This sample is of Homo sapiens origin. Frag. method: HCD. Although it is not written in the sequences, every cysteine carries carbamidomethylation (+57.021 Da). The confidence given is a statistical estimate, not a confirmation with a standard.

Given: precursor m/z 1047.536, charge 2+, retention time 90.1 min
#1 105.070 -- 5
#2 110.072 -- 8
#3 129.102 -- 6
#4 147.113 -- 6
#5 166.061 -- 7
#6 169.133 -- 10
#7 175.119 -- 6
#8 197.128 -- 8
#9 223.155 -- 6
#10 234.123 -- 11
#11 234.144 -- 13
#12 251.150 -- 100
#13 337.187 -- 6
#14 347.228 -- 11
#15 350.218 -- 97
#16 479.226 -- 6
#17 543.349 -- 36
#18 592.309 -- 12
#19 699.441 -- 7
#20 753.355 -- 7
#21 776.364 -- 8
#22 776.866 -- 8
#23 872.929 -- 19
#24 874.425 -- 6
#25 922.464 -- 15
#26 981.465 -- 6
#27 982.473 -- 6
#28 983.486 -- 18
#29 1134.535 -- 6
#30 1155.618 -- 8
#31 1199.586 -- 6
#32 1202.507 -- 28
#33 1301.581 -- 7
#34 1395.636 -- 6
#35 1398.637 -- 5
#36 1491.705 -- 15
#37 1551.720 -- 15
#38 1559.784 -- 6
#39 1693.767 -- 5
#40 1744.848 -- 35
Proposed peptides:
  LHVPDTFEGHFDGVPVISK: 90%
Calculated monoisotopic mass: 2093.0582 Da | Intensity explained: 73% | Bonds covered: 8 of 18
Annotation: 147.113 is y1, 234.144 is y2, 347.228 is y3, 543.349 is y5, 699.441 is y7, 1155.618 is y11, 1744.848 is y16, 872.929 is y16(2+), 922.464 is y17(2+), 251.150 is b2, 350.218 is b3, 1395.636 is b12, 1551.720 is b14, 776.364 is b14(2+), 874.425 is b16(2+), 129.102 is y1-H2O, 982.473 is y18-NH3(2+), 223.155 is a2, 169.133 is internal-VP-CO, 197.128 is internal-VP, 110.072 is immonium H, 776.866 is b14(2+) 13C